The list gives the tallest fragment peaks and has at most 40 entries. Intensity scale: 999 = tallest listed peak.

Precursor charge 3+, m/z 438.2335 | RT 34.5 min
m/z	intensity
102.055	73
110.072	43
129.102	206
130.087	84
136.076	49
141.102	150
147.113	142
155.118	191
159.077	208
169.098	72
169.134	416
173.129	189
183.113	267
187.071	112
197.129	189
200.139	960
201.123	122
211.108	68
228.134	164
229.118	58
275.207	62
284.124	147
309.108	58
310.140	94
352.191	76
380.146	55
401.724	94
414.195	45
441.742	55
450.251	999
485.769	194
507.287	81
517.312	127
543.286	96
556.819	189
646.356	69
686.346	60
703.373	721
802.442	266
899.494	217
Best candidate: NLDAPVGENQKK (prob. 99%)
Mods: none
Error: +0.3 ppm
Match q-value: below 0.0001
Precursor neutral mass: 1311.679 Da
Peak assignments:
ion	m/z
Imm-E	102.055
y1-H2O	129.102
y1-NH3	130.087
internal-AP-CO	141.102
y1	147.113
internal-DA-CO	159.077
internal-AP	169.098
internal-PV-CO	169.134
internal-DA	187.071
internal-PV	197.129
a2	200.139
internal-LD-CO	201.123
b2-NH3	211.108
b2	228.134
internal-LD	229.118
y2	275.207
internal-DAP	284.124
y6 2+	352.191
y7 2+	401.724
b4	414.195
y8-NH3 2+	441.742
y8 2+	450.251
y9 2+	485.769
y4	517.312
y10 2+	543.286
y5	646.356
y6-NH3	686.346
y6	703.373
y7	802.442
y8	899.494

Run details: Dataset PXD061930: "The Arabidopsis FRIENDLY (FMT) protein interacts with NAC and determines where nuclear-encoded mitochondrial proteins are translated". Source organism: Arabidopsis thaliana. The peptides result from digestion with trypsin. Instrument = Q Exactive Plus.